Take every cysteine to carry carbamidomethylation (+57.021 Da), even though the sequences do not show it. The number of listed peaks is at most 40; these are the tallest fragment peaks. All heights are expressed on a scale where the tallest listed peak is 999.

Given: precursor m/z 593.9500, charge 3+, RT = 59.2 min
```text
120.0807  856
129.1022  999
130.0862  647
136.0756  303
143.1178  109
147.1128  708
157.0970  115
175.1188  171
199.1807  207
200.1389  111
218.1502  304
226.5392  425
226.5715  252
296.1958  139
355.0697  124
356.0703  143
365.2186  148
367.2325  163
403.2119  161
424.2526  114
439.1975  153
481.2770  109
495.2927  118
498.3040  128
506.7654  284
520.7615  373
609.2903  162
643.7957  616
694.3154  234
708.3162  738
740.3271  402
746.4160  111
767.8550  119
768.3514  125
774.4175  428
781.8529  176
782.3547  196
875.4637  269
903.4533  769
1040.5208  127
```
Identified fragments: 147.1128 y1 +K, 218.1502 y2 +A, 365.2186 y3 +F, 609.2903 y5 +DE, 740.3271 y6 +M, 439.1975 y7(2+) +H, 498.3040 b4, 774.4175 b6 +FE, 903.4533 b7 +E, 1040.5208 b8 +H, 520.7615 b8(2+), 643.7957 b10(2+) +MD, 708.3162 b11(2+) +E, 781.8529 b12(2+) +F, 129.1022 y1-H2O, 130.0862 y1-NH3, 200.1389 y2-H2O, 481.2770 b4-NH3, 199.1807 a2, 746.4160 a6, 875.4637 a7, 120.0807 F immonium, 782.3547 b12(2+) M+1
Top candidate: LIRDFEEHMDEFAK, probability 0.99
Protein match: Oligoendopeptidase F (Ferpe_1520, H9UDJ5) | Residues: 45-58 | Organism: Fervidobacterium pennivorans | Measured neutral mass: 1778.828 Da

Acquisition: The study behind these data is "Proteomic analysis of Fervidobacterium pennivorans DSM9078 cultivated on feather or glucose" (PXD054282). The sample was obtained from Fervidobacterium pennivorans DSM 9078. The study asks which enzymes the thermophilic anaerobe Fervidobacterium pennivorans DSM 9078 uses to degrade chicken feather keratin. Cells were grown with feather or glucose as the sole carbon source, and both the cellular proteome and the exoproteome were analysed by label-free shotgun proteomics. The protease used was trypsin. The instrument used was Orbitrap Exploris 480.